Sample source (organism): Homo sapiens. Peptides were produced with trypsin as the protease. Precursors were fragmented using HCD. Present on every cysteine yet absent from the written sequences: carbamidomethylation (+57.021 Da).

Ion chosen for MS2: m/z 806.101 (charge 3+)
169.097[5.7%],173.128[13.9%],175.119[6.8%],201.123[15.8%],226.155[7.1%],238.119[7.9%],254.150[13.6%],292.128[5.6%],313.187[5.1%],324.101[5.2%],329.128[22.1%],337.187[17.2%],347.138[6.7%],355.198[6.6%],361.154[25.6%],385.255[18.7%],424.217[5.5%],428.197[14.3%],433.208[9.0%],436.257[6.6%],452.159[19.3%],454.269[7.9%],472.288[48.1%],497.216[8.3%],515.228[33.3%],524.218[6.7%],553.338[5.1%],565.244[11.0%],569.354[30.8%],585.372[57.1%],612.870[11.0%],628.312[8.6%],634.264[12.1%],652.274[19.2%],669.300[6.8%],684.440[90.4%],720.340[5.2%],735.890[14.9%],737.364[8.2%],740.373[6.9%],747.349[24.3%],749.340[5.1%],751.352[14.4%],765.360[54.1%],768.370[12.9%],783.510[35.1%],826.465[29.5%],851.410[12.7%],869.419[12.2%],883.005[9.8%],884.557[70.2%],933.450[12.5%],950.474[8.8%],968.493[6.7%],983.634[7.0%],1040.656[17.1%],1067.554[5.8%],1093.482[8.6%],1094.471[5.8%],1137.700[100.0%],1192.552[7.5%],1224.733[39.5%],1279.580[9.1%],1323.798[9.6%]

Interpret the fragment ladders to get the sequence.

Converting the precursor at m/z 806.101 (3+) to neutral mass gives 2415.281 Da.

y series read C-terminus first; origin at water plus a proton (19.018):
y1 175.119: +156.101 = R
y3 385.255: +210.136 = a gap that fits L/I + P (order open)
y4 472.288: +87.033 = S
y5 585.372: +113.084 = L/I
y6 684.440: +99.068 = V
y7 783.510: +99.070 = V
y8 884.557: +101.047 = T
y9 983.634: +99.077 = V
y10 1040.656: +57.022 = G
y11 1137.700: +97.044 = P
y12 1224.733: +87.033 = S
y13 1323.798: +99.065 = V
Remaining mass between the last y ion and MH+: 1092.49 = an unresolved gap

The b series is read from the N-terminus and starts from a proton (1.007):
b2 201.123: +200.116 = a gap that fits L/I + S, or T + V (order open)
b3 361.154: +160.031 = C(+57.02)
b4 524.218: +163.064 = Y
b5 652.274: +128.056 = Q
b6 765.360: +113.086 = L/I
b8 933.450: +168.090 = a gap that fits A + P (order open)
b9 1093.482: +160.032 = C(+57.02)
b10 1192.552: +99.070 = V
b11 1279.580: +87.028 = S

These singly charged ions give only part of the sequence: (200.116 Da)CYQL(168.090 Da)CVSPGVTVVLS(210.136 Da)R. Mass does not tell L from I, so L stands for either.

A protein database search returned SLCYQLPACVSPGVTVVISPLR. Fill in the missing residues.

SL weighs 200.116, for the gap of 200.116.
PA weighs 168.090, for the gap of 168.090.
PL weighs 210.137, for the gap of 210.136.
Calculated mass 2415.265 Da; observed 2415.281 Da.

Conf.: probable, 90%
Peak labels: internal PA 169.097 | a2 173.128 | y1 175.119 | b2 201.123 | internal PGV 254.150 | internal YQ 292.128 | internal CY 324.101 | internal PAC 329.128 | internal CVS 347.138 | internal PGVT 355.198 | b3 361.154 | y3 385.255 | internal PACV 428.197 | internal CYQ 452.159 | internal PGVTV 454.269 | y4 472.288 | internal PACVS 515.228 | b4 524.218 | internal PGVTVV 553.338 | internal LCYQ 565.244 | y11++ 569.354 | y5 585.372 | y12++ 612.870 | b5-H2O 634.264 | b5 652.274 | y6 684.440 | a6 737.364 | b6-H2O 747.349 | b6 765.360 | y7 783.510 | y16++ 826.465 | y17++ 883.005 | y8 884.557 | b8 933.450 | y9 983.634 | y10 1040.656 | b9 1093.482 | y11 1137.700 | b10 1192.552 | y12 1224.733 | b11 1279.580 | y13 1323.798